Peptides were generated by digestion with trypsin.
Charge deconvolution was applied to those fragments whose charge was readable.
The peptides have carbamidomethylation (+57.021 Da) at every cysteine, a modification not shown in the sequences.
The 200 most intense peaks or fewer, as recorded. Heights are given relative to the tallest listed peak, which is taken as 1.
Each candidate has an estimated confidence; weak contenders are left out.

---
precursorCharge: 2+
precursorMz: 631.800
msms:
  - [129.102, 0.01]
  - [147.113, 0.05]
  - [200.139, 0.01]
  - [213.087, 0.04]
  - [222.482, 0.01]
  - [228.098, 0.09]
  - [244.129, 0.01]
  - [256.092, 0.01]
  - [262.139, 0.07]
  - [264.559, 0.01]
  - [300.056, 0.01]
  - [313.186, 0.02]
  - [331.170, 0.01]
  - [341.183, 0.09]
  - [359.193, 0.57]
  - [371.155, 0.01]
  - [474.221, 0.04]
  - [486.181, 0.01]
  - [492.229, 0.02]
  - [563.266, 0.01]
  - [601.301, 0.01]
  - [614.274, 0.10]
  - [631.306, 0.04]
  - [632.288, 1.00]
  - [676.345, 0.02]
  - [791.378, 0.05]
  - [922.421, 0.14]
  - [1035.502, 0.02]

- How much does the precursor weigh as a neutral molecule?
  Mass (neutral) 1261.585 Da, computed as (m/z − 1.00728) × 2.

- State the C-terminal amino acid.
  Lysine, written K.

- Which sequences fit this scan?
  * (+42.01)-ANIMDLATEDK: 99%

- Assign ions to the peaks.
  * 147.113 = y1
* 262.139 = y2
* 492.229 = y4
* 563.266 = y5
* 676.345 = y6
* 791.378 = y7
* 922.421 = y8
* 1035.502 = y9
* 228.098 = b2
* 341.183 = b3
* 129.102 = y1-H2O
* 244.129 = y2-H2O
* 474.221 = y4-H2O
* 313.186 = a3

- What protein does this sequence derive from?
  Uncharacterized protein LOC113496986 isoform X1 (LOC113496986, A0A7E5VV43, Trichoplusia ni), residues 2 to 12.

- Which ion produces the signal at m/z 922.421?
  The m/z 922.421 peak is y8, meaning the last 8 residues (MDLATEDK), charge 1+.

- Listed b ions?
  b2 and b3.